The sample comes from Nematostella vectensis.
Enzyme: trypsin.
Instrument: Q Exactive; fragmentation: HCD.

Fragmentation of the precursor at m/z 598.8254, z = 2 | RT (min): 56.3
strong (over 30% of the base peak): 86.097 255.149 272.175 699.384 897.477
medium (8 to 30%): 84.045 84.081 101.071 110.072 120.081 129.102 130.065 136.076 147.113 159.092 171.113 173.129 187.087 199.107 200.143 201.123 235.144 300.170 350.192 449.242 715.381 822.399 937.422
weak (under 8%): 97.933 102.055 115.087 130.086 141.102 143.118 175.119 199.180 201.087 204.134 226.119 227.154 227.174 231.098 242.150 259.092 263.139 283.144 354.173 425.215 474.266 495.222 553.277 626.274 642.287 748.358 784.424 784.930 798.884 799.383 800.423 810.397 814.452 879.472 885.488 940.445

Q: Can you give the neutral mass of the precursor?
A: Subtract 1.00728 from the m/z and multiply the result by 2: 1195.636 Da.

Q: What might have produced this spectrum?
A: {"WIPTPQQAQK": "almost certain, 99%"}

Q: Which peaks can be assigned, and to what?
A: y1 = 147.11 | y4 = 474.27 | y6 = 699.38 | y6++ = 350.19 | y7 = 800.42 | y8 = 897.48 | y8++ = 449.24 | b2 = 300.17 | y1-H2O = 129.10 | y1-NH3 = 130.09 | y8-H2O = 879.47 | a2 = 272.18 | internal PT-CO = 171.11 | internal PT = 199.11 | internal PQ = 226.12 | internal PQQA = 425.22 | Imm-Q-NH3 = 84.05 | Imm-K-NH3 = 84.08 | Imm-L/I = 86.10 | Imm-Q = 101.07 | Imm-W = 159.09

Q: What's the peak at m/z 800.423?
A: What appears at m/z 800.423 is y7, namely the last 7 residues (TPQQAQK), charge 1+.

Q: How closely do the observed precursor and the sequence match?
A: The error is +1.1 ppm relative to the theoretical m/z of 598.8248.

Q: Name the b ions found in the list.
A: b2.